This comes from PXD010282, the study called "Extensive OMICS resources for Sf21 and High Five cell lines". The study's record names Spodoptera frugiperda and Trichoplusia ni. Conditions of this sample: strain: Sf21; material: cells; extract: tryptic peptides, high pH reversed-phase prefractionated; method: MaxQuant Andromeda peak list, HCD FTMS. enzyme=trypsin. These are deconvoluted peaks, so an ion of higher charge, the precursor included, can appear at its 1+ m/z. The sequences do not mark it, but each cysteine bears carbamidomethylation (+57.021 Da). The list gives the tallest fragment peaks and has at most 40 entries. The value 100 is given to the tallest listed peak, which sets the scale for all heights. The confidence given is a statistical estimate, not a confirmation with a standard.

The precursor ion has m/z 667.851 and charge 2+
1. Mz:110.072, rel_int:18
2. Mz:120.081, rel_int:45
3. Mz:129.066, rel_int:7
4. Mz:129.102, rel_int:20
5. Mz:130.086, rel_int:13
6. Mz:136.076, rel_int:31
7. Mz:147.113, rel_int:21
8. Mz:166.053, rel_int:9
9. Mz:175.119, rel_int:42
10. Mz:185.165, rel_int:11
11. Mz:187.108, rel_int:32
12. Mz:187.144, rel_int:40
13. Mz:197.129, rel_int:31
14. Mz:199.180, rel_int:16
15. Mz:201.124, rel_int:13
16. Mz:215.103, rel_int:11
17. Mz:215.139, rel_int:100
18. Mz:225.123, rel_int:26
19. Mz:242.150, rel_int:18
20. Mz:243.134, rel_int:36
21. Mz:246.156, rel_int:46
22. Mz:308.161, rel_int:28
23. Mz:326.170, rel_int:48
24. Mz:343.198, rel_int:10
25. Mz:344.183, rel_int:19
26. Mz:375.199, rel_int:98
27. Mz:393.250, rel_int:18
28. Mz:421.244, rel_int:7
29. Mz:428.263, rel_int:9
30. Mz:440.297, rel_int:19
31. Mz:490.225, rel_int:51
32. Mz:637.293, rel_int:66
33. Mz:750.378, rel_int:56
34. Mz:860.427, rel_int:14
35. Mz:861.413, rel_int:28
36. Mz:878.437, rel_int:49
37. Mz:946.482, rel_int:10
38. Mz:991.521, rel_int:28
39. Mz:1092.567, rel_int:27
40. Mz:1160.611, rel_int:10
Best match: ELTLQIFN[Deamidated]EAR
P(correct): 99%
PTMs: deamidation on N8; Molecular formula: C59H95N15O20; Theoretical neutral mass: 1333.6878 Da; Intensity explained: 68%; Cleavages seen: 9 of 10; Observed mass: 1333.687 Da; Order not fixed by the main ion series: E1-L2
Peak labels:
- y1, 175.119
- y2, 246.156
- y3, 375.199
- y4, 490.225
- y5, 637.293
- y6, 750.378
- y7, 878.437
- y8, 991.521
- y9, 1092.567
- b2, 243.134
- b3, 344.183
- y7-H2O, 860.427
- y7-NH3, 861.413
- b2-H2O, 225.123
- b3-H2O, 326.170
- a2, 215.139
- int. LQ, 242.150
- int. TLQ, 343.198
- immonium F, 120.081